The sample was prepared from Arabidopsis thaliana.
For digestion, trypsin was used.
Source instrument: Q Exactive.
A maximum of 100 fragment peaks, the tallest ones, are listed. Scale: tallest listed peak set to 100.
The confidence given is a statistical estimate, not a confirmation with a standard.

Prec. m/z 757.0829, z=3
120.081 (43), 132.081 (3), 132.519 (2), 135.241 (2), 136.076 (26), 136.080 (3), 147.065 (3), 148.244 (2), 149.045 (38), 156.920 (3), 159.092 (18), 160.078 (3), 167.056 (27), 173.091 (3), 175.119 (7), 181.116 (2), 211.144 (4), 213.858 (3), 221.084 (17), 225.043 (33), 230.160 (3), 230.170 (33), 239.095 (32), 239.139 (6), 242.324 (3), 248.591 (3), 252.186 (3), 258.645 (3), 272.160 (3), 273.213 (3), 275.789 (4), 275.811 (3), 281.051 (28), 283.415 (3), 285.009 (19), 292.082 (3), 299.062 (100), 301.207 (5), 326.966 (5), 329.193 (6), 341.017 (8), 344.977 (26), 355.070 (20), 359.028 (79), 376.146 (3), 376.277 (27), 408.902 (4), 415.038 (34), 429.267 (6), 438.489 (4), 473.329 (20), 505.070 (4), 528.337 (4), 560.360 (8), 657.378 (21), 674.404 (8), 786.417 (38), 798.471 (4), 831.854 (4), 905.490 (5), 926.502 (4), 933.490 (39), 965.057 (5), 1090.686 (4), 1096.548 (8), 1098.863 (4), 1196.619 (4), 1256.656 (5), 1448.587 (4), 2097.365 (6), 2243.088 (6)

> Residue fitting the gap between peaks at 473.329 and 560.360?
The spacing comes out at 87.031. That corresponds to serine (S), residue mass 87.032.

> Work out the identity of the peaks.
376.277 -> y1 +K[TMT6plex] | 473.329 -> y2 +P | 560.360 -> y3 +S | 674.404 -> y4 +N | 301.207 -> b1 +[TMT6plex]-A | 429.267 -> b2 +Q | 528.337 -> b3 +V | 657.378 -> b4 +E | 786.417 -> b5 +E | 933.490 -> b6 +F | 1096.548 -> b7 +Y | 329.193 -> y4-NH3 2+ | 273.213 -> a1 | 905.490 -> a6 | 120.081 -> imm F | 136.076 -> imm Y | 159.092 -> imm W | 230.170 -> cleaved tag

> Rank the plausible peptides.
[TMT6plex]-AQVEEFYVITWNSPK[TMT6plex]
ID confidence: 0.99

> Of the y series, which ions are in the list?
y1, y2, y3 and y4.